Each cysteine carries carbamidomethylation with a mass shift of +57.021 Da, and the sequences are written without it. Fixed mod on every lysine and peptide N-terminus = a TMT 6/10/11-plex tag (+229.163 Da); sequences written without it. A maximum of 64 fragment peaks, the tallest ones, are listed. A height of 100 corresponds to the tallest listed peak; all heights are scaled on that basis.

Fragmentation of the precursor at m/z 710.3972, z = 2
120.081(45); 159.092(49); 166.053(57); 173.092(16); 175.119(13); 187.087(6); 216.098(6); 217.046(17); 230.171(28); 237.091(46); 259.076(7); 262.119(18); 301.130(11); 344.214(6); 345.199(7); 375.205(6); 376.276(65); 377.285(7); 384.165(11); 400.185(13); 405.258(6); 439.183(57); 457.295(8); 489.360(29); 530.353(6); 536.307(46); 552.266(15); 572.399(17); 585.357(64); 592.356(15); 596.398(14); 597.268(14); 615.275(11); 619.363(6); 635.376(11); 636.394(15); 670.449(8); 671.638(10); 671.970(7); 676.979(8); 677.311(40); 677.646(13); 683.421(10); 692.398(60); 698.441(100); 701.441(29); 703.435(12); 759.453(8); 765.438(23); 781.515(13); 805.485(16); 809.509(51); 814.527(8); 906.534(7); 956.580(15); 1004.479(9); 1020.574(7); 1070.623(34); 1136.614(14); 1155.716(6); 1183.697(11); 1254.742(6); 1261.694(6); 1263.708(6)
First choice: LGPVGGVFNLAM[+15.9949]
Confidence: 99%
Elemental formula: C62[13C]4H107N14[15N]O17S
Calculated mass: 1418.7795 Da
Precursor mass error: +0.3 ppm
Matched intensity: 27%
Backbone bonds with an ion: 6 of 11
Source protein: Fatty acid synthase (Fasn, P12785)
Location: 1956-1967
Order taken from the database: L1-V4, G5-V7
Matched peaks: 120.081 imm. F, 166.053 y1, 173.092 y2-CH4SO, 230.171 intact tag, 237.091 y2, 375.205 internal FNL, 596.398 b4, 781.515 a7, 809.509 b7, 956.580 b8, 1070.623 b9, 1155.716 a10, 1183.697 b10, 1254.742 b11

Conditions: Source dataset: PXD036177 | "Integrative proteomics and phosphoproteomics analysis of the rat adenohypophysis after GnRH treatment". The sample comes from Rattus norvegicus. Sample details: material: adenohypophysis; multiplexed conditions: negative control and GnRH (gonadorelin) treated. Digest: trypsin. MS instrument: Q Exactive HF | fragmentation: HCD.